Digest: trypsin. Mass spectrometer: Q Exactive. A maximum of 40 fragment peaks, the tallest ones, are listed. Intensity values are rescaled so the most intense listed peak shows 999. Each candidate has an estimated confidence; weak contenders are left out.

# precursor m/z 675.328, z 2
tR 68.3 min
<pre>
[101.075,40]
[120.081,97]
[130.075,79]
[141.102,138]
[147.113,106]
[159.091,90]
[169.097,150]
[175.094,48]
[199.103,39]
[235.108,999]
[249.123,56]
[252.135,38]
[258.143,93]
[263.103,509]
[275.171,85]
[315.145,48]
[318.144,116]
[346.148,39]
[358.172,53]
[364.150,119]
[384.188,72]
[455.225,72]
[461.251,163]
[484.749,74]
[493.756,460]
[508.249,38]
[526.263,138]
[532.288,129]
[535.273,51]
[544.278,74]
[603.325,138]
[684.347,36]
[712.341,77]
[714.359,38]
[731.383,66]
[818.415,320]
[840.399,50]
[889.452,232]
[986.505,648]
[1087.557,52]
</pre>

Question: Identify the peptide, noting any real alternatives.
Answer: DFTPASQAAWQK - 99%

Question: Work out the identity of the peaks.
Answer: 147.113 y1; 275.171 y2; 461.251 y3; 532.288 y4; 603.325 y5; 731.383 y6; 818.415 y7; 889.452 y8; 986.505 y9; 493.756 y9^2+; 1087.557 y10; 544.278 y10^2+; 263.103 b2; 364.150 b3; 258.143 y2-17; 714.359 y6-17; 484.749 y9-18^2+; 535.273 y10-18^2+; 235.108 a2; 141.102 int(PA-28); 169.097 int(PA); 249.123 int(FT); 315.145 int(WQ); 358.172 int(ASQA); 384.188 int(PASQ); 455.225 int(PASQA); 526.263 int(PASQAA); 120.081 F immonium; 159.091 W immonium